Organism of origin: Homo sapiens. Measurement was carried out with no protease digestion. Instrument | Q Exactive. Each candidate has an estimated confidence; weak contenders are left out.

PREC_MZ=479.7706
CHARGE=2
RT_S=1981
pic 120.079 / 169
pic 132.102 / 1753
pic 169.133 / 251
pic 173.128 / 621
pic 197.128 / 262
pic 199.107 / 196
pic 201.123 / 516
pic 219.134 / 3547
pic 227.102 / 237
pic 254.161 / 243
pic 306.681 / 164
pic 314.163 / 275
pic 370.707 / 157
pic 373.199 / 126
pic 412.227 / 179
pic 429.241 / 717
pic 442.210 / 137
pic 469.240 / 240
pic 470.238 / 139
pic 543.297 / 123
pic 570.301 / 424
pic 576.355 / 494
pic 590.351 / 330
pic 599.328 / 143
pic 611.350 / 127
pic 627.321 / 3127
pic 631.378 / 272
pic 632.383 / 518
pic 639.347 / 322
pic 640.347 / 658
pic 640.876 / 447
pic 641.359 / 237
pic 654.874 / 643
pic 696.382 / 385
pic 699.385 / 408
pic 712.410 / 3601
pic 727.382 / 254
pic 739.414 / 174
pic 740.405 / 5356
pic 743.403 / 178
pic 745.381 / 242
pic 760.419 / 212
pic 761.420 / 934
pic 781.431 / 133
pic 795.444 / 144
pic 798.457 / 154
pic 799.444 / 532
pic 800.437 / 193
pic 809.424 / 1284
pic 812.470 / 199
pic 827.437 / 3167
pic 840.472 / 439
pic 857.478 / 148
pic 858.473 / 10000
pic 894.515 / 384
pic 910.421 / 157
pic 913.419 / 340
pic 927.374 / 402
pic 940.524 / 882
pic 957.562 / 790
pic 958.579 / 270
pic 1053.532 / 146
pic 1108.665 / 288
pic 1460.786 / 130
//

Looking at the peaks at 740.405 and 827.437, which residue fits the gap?
The gap equals 87.032 and corresponds to serine (S), which has a residue mass of 87.032.

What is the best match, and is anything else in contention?
#1 RPASTGGLSL: 0.99

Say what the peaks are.
y1+ at 132.10 | y2-H2O+ at 201.12 | y2+ at 219.13 | b2+ at 254.16 | b7++ at 314.16 | b8++ at 370.71 | b4+ at 412.23 | b6+ at 570.30 | a7+ at 599.33 | b7+ at 627.32 | a8+ at 712.41 | b8+ at 740.41 | a9+ at 799.44 | b9-H2O+ at 809.42 | b9+ at 827.44